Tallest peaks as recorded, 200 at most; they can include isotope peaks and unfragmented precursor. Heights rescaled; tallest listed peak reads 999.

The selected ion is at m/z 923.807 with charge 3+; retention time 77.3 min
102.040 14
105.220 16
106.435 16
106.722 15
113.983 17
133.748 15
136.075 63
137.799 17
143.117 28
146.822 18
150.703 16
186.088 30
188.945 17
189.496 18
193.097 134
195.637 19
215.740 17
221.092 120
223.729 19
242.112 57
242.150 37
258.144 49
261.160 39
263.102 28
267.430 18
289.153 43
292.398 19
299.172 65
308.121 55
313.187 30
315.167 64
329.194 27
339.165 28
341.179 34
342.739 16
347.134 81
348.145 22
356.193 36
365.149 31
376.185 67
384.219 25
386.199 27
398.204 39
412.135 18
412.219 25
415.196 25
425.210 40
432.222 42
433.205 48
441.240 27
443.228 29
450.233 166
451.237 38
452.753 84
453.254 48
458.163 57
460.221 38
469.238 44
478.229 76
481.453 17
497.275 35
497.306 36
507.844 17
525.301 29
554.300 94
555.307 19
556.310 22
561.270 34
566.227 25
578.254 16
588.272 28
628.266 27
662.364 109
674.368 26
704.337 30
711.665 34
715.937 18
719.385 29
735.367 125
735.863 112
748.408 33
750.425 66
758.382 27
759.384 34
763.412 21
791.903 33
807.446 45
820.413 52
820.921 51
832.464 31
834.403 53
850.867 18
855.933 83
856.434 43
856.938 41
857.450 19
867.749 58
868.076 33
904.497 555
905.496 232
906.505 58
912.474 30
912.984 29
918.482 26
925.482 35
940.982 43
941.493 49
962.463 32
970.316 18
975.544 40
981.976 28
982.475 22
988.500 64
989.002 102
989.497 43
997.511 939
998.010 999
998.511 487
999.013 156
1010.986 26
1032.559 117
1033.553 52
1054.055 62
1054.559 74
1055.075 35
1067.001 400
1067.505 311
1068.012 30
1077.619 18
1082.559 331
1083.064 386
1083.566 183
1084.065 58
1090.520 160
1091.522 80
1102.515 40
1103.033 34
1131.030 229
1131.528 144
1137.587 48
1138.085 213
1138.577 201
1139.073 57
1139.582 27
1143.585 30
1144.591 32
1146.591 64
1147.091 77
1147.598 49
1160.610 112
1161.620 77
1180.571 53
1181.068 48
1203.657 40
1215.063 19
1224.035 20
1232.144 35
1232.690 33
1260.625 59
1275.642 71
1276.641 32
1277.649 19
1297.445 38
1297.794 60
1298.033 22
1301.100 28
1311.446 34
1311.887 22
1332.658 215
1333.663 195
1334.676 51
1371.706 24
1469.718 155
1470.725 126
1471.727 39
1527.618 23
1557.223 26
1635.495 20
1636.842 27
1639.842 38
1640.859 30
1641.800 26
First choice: GYSGLQGLP(+15.99)GLAGLHGDQGAPGPVGPAGPR
Match confidence: probable, 90%
Also possible: none
Modifications: oxidation on P9; Molecular formula: C121H189N37O38; Explained intensity: 69%; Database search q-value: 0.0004; Measured neutral mass: 2768.399 Da; Residues whose order the peaks leave open: G1-Y2, P23-V24, P26-A27, G28-R30
Interpreted peaks:
136.075: Y immonium
186.088: int(QG)
193.097: a_2
221.092: b_2
242.150: int(LQ)
258.144: int(SGL)
299.172: int(GLQ)
308.121: b_3
329.194: y_3
341.179: int(GLP(+15.99)G)
347.134: b_4-H2O
356.193: int(GLQG)
365.149: b_4
386.199: int(SGLQ)
412.219: int(QGLP(+15.99))
450.233: a_5
451.237: a_5 isotope
452.753: y_10++
453.254: y_10++ isotope
460.221: b_5-H2O
478.229: b_5
497.275: y_5
525.301: int(P(+15.99)GLAGL)
554.300: y_6
555.307: y_6 isotope
588.272: b_6-H2O
719.385: b_15++
735.367: y_16++
735.863: y_16++ isotope
750.425: y_8
758.382: b_8-H2O
791.903: y_17++
807.446: y_9
820.413: y_18++
820.921: y_18++ isotope
855.933: y_19++
856.434: y_19++ isotope
856.938: y_19++ 2nd isotope
904.497: y_10
905.496: y_10 isotope
906.505: y_10 2nd isotope
912.474: y_20++
912.984: y_20++ isotope
940.982: y_21++
975.544: y_11
981.976: b_21++
982.475: b_21++ isotope
988.500: y_22-H2O++
989.002: y_22-NH3++
989.497: y_22-NH3++ isotope
997.511: y_22++
998.010: y_22++ isotope
998.511: y_22++ 2nd isotope
999.013: y_22++ 3rd isotope
1032.559: y_12
1054.055: y_23++
1054.559: y_23++ isotope
1082.559: y_24++
1083.064: y_24++ isotope
1083.566: y_24++ 2nd isotope
1084.065: y_24++ 3rd isotope
1137.587: y_25-H2O++
1138.085: y_25-NH3++
1138.577: y_25-NH3++ isotope
1139.073: y_25-NH3++ 2nd isotope
1139.582: y_25-NH3++ 3rd isotope
1143.585: y_13-NH3
1144.591: y_13-NH3 isotope
1146.591: y_25++
1147.091: y_25++ isotope
1147.598: y_25++ 2nd isotope
1160.610: y_13
1161.620: y_13 isotope
1275.642: y_14
1276.641: y_14 isotope
1277.649: y_14 2nd isotope
1332.658: y_15
1333.663: y_15 isotope
1334.676: y_15 2nd isotope
1469.718: y_16
1470.725: y_16 isotope
1471.727: y_16 2nd isotope
1639.842: y_18
1640.859: y_18 isotope

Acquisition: The enzyme used for digestion was trypsin. The peptides were measured on LTQ Orbitrap Velos.